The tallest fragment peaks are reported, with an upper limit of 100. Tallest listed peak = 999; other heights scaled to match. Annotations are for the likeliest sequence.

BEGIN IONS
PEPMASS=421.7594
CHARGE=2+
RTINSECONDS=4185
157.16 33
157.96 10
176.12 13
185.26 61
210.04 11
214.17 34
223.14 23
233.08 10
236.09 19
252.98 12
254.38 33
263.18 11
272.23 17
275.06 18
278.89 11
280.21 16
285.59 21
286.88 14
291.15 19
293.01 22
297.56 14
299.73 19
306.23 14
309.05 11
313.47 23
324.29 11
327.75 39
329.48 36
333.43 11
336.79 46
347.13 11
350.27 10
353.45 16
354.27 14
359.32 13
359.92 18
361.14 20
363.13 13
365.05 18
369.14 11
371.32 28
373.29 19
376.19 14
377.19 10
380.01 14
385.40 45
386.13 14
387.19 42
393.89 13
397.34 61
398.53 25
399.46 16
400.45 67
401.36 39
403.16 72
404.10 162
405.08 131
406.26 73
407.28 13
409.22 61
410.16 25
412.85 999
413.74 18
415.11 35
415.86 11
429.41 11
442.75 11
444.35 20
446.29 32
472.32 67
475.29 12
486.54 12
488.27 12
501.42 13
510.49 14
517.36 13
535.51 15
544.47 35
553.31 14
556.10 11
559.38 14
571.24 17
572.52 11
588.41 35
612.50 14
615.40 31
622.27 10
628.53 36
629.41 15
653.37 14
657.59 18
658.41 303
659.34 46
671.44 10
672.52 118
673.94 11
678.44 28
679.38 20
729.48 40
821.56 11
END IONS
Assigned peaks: precursor-H2O^2 412.85 | y5 658.41 | y3 397.34 | y5 M+1 659.34 | y6 729.48 | y4 544.47 | a2 157.16 | b4 446.29
Suggested sequence: LANFLVR[Label:13C(6)15N(4)] - likely
Measured neutral mass: 841.504 Da

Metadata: Material from Mus musculus was analysed. RNA pull-down to identify proteins binding the lncRNA Pax6os1 in the mouse insulinoma beta cell line MIN6. In vitro transcribed aptamer-tagged Pax6os1 or a control Slc16a1 3' UTR RNA was incubated with heavy or light SILAC-labelled MIN6 lysates respectively, and the eluates were mixed and analysed in two replicate sets. Recorded for this sample: strain: MIN6; material: cell lysate; treatment: RNA pull-down; bait: Pax6os1 (heavy) mixed with Slc16a1 3' UTR control (light). Peptides were generated by digestion with trypsin. MS2 spectra: CID, acquired on Orbitrap Fusion. The fragment scans are low resolution (about ±0.5 m/z).